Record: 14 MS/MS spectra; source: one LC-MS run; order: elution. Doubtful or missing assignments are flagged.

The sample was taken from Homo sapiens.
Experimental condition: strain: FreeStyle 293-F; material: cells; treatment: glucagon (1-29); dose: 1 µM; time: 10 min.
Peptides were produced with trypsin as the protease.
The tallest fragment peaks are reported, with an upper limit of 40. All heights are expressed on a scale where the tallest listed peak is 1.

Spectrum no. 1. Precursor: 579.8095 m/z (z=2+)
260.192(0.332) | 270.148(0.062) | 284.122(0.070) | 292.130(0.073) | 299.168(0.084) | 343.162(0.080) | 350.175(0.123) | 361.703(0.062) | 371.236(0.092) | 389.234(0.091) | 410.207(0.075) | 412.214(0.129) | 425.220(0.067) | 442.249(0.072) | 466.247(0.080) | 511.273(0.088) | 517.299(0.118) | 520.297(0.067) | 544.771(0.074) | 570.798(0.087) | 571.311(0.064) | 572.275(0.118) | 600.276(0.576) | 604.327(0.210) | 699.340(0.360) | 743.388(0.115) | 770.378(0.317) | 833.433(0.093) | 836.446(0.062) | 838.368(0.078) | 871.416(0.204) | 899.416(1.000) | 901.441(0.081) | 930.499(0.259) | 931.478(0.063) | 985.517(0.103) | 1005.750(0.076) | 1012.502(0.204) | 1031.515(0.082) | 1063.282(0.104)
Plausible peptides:
  (cam)-REQEVAELK (40%)
  REQE(cam)VAELK (10%)
  RE(cam)QEVAELK (10%)
Too few site-determining ions to place the modification firmly.
Precursor neutral mass: 1157.604 Da
Identified fragments under the best match:
m/z 260.192: y_2+ +LK
m/z 389.234: y_3+ +E
m/z 600.276: b_4+
m/z 699.340: b_5+ +V
m/z 350.175: b_5++
m/z 770.378: b_6+ +A
m/z 899.416: b_7+ +E
m/z 1012.502: b_8+ +L
m/z 292.130: b_4-NH3++
m/z 572.275: a_4+
m/z 570.798: precursor-H2O++

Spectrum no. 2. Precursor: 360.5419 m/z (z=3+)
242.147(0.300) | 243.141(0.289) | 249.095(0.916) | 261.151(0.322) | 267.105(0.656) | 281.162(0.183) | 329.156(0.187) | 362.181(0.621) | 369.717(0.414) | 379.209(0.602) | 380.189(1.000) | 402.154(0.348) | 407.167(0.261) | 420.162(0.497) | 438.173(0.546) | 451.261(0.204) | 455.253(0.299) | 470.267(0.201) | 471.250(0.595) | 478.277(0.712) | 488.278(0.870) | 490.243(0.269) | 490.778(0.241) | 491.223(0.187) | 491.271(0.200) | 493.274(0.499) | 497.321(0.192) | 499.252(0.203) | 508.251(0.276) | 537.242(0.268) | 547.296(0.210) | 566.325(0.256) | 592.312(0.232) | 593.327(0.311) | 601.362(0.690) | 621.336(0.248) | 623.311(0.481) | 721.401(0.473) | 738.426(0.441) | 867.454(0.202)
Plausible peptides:
  VIEHIQVNK (90%)
Calculated monoisotopic mass: 1078.6135 Da | Explained intensity: 53% | Bond coverage: 6 of 8 | Precursor neutral mass: 1078.604 Da | Residues the ladder does not order: Q6-V7, N8-K9
Identified fragments:
m/z 261.151: y_2+ +NK
m/z 488.278: y_4+ +QV
m/z 601.362: y_5+ +I
m/z 738.426: y_6+ +H
m/z 369.717: y_6++
m/z 867.454: y_7+ +E
m/z 490.778: y_8++ +I
m/z 243.141: y_2-H2O+
m/z 470.267: y_4-H2O+
m/z 471.250: y_4-NH3+
m/z 721.401: y_6-NH3+
m/z 362.181: IEH-H2O internal
m/z 379.209: HIQ internal
m/z 380.189: IEH internal
m/z 478.277: HIQV internal
m/z 493.274: IEHI internal
m/z 508.251: EHIQ internal

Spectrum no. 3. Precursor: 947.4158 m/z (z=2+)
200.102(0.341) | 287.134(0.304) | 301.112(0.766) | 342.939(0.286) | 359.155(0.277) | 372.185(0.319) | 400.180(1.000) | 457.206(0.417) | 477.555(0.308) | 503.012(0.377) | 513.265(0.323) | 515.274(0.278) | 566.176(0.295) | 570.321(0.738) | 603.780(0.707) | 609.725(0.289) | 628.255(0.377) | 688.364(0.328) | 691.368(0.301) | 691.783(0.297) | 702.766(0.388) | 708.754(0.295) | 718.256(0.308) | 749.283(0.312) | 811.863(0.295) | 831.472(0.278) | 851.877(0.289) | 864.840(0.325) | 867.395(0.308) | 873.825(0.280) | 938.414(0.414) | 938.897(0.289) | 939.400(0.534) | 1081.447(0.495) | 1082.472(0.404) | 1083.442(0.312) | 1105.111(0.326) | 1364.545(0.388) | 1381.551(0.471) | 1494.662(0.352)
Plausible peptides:
  DGQVINE(cam)TSQHHDDLE (35%)
Precursor neutral mass: 1892.817 Da
Identified fragments:
m/z 628.255: y_5+
m/z 1081.447: y_9+
m/z 1381.551: y_11+ +NE(cam)
m/z 301.112: b_3+ +DGQ
m/z 400.180: b_4+ +V
m/z 513.265: b_5+ +I
m/z 372.185: a_4+
m/z 938.897: precursor-NH3++
m/z 939.400: precursor-NH3++ isotope

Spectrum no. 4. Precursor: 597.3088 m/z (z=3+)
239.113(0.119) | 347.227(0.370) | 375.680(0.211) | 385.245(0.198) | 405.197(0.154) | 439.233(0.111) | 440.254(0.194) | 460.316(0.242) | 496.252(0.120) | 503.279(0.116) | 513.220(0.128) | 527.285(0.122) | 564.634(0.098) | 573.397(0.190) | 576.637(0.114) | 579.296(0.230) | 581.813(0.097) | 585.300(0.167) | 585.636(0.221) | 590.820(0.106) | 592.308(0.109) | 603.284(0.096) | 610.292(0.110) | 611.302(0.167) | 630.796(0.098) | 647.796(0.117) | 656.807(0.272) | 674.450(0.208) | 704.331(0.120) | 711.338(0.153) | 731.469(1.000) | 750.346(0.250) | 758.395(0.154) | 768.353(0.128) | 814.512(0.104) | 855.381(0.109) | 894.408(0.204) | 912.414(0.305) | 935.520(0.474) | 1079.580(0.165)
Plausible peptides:
  THSLGGGTGSGM(ox)GTLLISK (50%)
  THSLGGGTGSGM(ox)GTLLLSK (50%)
These differ only by I and L, which have the same mass.
Precursor neutral mass: 1788.905 Da
Identified fragments under the best match:
m/z 347.227: y_3+ +ISK
m/z 460.316: y_4+ +L
m/z 573.397: y_5+ +L
m/z 674.450: y_6+ +T
m/z 731.469: y_7+ +G
m/z 935.520: y_9+ +GM(ox)
m/z 1079.580: y_11+ +GS
m/z 590.820: y_12++ +T
m/z 239.113: b_2+ +TH
m/z 439.233: b_4+ +SL
m/z 496.252: b_5+ +G
m/z 610.292: b_7+ +GG
m/z 711.338: b_8+ +T
m/z 768.353: b_9+ +G
m/z 855.381: b_10+ +S
m/z 912.414: b_11+ +G
m/z 581.813: y_12-H2O++
m/z 750.346: b_9-H2O+
m/z 375.680: b_9-H2O++
m/z 894.408: b_11-H2O+
m/z 656.807: b_15-H2O++
m/z 385.245: GTLL internal

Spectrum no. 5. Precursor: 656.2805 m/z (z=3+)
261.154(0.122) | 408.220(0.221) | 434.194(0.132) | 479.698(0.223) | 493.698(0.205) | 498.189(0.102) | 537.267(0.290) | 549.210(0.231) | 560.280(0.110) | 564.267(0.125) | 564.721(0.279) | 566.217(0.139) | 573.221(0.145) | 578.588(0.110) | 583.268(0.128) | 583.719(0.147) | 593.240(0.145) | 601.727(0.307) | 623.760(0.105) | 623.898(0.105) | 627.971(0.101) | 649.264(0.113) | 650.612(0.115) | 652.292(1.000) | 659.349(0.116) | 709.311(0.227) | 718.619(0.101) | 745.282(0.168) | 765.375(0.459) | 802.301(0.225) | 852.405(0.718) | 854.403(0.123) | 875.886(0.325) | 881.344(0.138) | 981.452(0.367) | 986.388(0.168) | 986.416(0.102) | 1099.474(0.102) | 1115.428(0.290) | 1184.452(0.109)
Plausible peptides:
  DTFE(cam)HDPSESIDEFNK (35%)
  (cam)-DTFEHDPSESIDEFNK (25%)
  DTFEH(cam)DPSESIDEFNK (10%)
Too few site-determining ions to place the modification firmly.
Precursor neutral mass: 1965.820 Da
Identified fragments under the best match:
m/z 261.154: y_2+ +NK
m/z 408.220: y_3+ +F
m/z 537.267: y_4+ +E
m/z 652.292: y_5+ +D
m/z 765.375: y_6+ +I
m/z 852.405: y_7+ +S
m/z 981.452: y_8+ +E
m/z 583.268: y_10++ +PS
m/z 709.311: y_12++ +HD
m/z 875.886: y_14++ +FE(cam)
m/z 802.301: b_6+
m/z 986.388: b_8+ +PS
m/z 493.698: b_8++
m/z 1115.428: b_9+ +E
m/z 601.727: b_10++ +S
m/z 881.344: b_7-H2O+
m/z 549.210: b_9-H2O++
m/z 1184.452: b_10-H2O+
m/z 649.264: b_11-H2O++
m/z 650.612: precursor-NH3+++

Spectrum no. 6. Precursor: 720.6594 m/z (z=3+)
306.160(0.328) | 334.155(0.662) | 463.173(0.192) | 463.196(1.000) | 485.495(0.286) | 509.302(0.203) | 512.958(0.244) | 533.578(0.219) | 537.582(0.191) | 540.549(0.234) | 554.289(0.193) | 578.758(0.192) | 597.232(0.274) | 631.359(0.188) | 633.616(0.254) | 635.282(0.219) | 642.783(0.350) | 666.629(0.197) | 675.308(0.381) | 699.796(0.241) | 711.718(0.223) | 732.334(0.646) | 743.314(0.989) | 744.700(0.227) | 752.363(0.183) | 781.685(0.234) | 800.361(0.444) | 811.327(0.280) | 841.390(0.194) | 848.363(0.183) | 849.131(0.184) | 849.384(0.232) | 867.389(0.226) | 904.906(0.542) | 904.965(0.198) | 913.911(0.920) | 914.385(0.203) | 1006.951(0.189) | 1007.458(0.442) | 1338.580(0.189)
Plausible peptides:
  FWEVISDEHGIDPTGTYHG (90%)
Calculated monoisotopic mass: 2158.9596 Da | Explained intensity: 49% | Bond coverage: 7 of 18 | Precursor neutral mass: 2158.956 Da | Residues the ladder does not order: V4-I5, D7-D12, T14-G19
Identified fragments:
m/z 635.282: y_6+
m/z 732.334: y_7+ +P
m/z 699.796: y_13++
m/z 743.314: y_14++ +S
m/z 849.384: y_16++ +VI
m/z 913.911: y_17++ +E
m/z 1006.951: y_18++ +W
m/z 334.155: b_2+ +FW
m/z 463.196: b_3+ +E
m/z 904.906: y_17-H2O++
m/z 306.160: a_2+
m/z 1007.458: y_18++ isotope

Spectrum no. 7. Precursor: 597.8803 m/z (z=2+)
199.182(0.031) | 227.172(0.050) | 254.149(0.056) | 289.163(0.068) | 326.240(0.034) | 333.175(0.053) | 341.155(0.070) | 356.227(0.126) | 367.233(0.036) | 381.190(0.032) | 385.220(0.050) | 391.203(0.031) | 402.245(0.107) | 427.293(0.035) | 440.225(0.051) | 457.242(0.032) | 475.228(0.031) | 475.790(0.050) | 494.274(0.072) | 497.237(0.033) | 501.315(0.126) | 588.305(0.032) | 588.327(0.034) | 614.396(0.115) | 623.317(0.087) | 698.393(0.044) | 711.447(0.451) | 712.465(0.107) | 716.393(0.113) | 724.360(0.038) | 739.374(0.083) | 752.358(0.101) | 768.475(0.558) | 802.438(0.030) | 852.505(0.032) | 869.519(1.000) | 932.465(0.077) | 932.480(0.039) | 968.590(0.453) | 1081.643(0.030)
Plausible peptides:
  LLVTGPLVLNR (99%)
Calculated monoisotopic mass: 1193.7496 Da | Explained intensity: 72% | Bond coverage: 8 of 10 | Precursor neutral mass: 1193.746 Da | Residues the ladder does not order: N10-R11
Identified fragments:
m/z 289.163: y_2+ +NR
m/z 402.245: y_3+ +L
m/z 501.315: y_4+ +V
m/z 614.396: y_5+ +L
m/z 711.447: y_6+ +P
m/z 356.227: y_6++
m/z 768.475: y_7+ +G
m/z 869.519: y_8+ +T
m/z 968.590: y_9+ +V
m/z 227.172: b_2+ +LL
m/z 326.240: b_3+ +V
m/z 427.293: b_4+ +T
m/z 385.220: y_3-NH3+
m/z 852.505: y_8-NH3+
m/z 475.790: y_9-H2O++
m/z 199.182: a_2+
m/z 367.233: GPLV internal

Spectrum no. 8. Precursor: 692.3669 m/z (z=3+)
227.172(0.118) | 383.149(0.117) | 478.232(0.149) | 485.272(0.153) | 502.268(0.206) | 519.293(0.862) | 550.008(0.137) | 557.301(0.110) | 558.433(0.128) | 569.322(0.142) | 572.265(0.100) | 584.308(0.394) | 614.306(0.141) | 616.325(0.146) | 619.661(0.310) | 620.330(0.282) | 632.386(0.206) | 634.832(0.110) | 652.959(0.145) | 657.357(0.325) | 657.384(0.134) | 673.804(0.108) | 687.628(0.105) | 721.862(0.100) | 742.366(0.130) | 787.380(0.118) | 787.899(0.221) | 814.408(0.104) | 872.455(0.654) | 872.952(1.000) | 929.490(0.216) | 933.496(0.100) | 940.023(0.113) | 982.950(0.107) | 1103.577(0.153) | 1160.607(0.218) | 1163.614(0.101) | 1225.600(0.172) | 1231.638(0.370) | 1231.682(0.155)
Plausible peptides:
  (cam)-IIGLDQVAGMSETALPGAFK (35%)
Precursor neutral mass: 2074.079 Da
Identified fragments:
m/z 519.293: y_5+
m/z 632.386: y_6+ +L
m/z 933.496: y_9+ +ETA
m/z 569.322: b_5+
m/z 502.268: y_5-NH3+

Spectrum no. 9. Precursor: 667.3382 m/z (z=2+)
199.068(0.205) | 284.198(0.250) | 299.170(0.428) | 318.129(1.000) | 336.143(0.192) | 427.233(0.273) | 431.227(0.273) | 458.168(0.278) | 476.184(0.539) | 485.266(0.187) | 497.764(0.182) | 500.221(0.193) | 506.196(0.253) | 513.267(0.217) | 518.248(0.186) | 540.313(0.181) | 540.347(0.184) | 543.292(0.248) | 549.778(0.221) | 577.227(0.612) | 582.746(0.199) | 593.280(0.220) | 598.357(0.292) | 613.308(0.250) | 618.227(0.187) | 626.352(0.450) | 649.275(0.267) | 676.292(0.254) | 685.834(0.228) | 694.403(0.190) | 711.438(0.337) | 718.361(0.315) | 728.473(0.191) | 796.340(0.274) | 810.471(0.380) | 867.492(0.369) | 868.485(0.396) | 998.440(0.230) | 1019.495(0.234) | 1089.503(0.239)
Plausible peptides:
  IIGLDQVAGMSET (70%)
Precursor neutral mass: 1332.662 Da
Identified fragments:
m/z 336.143: y_3+ +SET
m/z 284.198: b_3+ +IIG
m/z 810.471: b_8+
m/z 867.492: b_9+ +G
m/z 318.129: y_3-H2O+
m/z 506.196: y_5-H2O+
m/z 577.227: y_6-H2O+
m/z 676.292: y_7-H2O+
m/z 1089.503: y_11-H2O+
m/z 299.170: QVA internal

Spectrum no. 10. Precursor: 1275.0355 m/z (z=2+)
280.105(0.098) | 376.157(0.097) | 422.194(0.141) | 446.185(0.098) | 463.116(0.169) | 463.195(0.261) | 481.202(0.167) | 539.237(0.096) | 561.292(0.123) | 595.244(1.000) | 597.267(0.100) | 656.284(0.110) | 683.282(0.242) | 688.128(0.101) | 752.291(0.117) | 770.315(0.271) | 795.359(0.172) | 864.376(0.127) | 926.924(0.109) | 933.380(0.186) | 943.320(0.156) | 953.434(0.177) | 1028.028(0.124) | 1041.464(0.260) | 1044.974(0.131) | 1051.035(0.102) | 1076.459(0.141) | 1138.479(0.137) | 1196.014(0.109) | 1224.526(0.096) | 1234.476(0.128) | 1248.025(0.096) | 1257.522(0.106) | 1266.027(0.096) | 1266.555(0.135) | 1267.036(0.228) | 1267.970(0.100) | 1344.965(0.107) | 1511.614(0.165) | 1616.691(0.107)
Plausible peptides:
  GGGGSFGYSYGGGSGGGFSASSLGGGFGGGS (90%)
Calculated monoisotopic mass: 2548.0527 Da | Explained intensity: 45% | Bond coverage: 8 of 30 | Precursor neutral mass: 2548.056 Da | Residues the ladder does not order: G1-F6, G7-Y8, G11-S19, A20-S21, S22-L23, G26-S31
Identified fragments:
m/z 481.202: y_6+
m/z 595.244: y_8+ +GG
m/z 795.359: y_10+ +SL
m/z 953.434: y_12+ +AS
m/z 1616.691: y_21+
m/z 463.195: b_6+
m/z 683.282: b_8+ +GY
m/z 770.315: b_9+ +S
m/z 933.380: b_10+ +Y
m/z 864.376: y_11-H2O+
m/z 752.291: b_9-H2O+
m/z 1266.027: precursor-H2O++

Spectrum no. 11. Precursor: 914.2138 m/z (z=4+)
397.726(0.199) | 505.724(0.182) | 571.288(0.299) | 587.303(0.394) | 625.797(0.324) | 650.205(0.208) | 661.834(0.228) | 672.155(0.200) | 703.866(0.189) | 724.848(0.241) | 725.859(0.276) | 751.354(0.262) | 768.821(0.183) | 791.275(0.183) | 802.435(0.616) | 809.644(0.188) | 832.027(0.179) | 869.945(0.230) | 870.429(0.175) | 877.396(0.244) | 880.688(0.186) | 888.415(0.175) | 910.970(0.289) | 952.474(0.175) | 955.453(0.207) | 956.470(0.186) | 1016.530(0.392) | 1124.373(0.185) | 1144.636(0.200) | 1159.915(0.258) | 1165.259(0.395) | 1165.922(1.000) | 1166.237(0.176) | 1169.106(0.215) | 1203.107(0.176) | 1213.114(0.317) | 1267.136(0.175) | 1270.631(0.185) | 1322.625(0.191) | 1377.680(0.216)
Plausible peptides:
  LHEEEIQELQAQIQEQHVQIDVDVSKPDLTAA (90%)
Calculated monoisotopic mass: 3652.8220 Da | Explained intensity: 26% | Bond coverage: 8 of 31 | Precursor neutral mass: 3652.826 Da | Residues the ladder does not order: L1-I6, Q7-L9, A11-Q12, I13-V22, D23-V24, S25-K26, P27-T30
Identified fragments:
m/z 587.303: y_6+
m/z 802.435: y_8+ +SK
m/z 1016.530: y_10+ +DV
m/z 1203.107: y_22++
m/z 1267.136: y_23++ +Q
m/z 751.354: b_6+
m/z 724.848: b_12++
m/z 1165.259: b_30+++

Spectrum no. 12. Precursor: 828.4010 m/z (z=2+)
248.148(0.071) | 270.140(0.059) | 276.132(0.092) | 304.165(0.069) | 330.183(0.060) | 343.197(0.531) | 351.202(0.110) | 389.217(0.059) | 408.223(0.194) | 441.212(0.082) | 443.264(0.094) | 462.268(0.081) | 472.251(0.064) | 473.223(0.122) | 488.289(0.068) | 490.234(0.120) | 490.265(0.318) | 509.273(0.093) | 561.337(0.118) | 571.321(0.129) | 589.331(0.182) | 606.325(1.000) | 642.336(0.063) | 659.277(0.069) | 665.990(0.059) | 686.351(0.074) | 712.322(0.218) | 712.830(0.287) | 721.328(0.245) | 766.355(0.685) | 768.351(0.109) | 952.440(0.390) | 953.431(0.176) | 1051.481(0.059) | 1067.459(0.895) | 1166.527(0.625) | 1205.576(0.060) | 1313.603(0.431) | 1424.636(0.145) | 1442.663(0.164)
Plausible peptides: none found
Precursor neutral mass: 1654.787 Da

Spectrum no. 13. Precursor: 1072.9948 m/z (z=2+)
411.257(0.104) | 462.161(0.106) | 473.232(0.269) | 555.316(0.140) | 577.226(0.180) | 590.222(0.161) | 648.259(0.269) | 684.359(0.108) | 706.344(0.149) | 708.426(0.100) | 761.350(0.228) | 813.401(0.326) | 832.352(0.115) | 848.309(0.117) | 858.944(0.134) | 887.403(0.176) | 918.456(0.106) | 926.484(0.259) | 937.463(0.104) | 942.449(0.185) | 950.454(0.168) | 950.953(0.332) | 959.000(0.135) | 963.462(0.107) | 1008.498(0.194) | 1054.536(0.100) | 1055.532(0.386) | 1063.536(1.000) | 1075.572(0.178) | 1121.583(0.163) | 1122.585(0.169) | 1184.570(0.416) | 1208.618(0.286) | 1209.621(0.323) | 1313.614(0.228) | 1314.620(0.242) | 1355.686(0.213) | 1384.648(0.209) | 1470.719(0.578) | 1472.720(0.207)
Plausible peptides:
  (cam)-AAFDDAIAELDTLSEESYK (35%)
Precursor neutral mass: 2143.975 Da
Identified fragments:
m/z 1184.570: y_10+
m/z 1313.614: y_11+ +E
m/z 1384.648: y_12+ +A
m/z 577.226: b_5+
m/z 648.259: b_6+ +A
m/z 761.350: b_7+ +I
m/z 1314.620: y_11+ isotope

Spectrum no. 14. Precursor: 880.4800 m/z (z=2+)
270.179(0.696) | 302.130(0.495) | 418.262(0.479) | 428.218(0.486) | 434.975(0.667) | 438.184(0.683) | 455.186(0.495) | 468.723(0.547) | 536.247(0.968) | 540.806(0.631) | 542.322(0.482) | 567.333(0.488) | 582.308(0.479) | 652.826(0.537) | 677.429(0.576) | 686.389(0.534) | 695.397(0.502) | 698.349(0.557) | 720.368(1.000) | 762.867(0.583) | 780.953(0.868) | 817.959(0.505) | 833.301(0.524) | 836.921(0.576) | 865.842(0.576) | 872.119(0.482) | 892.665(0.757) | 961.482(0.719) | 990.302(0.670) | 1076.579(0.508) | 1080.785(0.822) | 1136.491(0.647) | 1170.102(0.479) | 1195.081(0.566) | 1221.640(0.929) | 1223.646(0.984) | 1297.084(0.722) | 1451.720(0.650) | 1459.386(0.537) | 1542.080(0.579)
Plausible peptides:
  (cam)-APSIIFIDELDAIGTK (25%)
Precursor neutral mass: 1758.945 Da
Identified fragments:
m/z 418.262: y_4+
m/z 961.482: y_9+
m/z 1221.640: y_11+ +FI
m/z 686.389: b_6+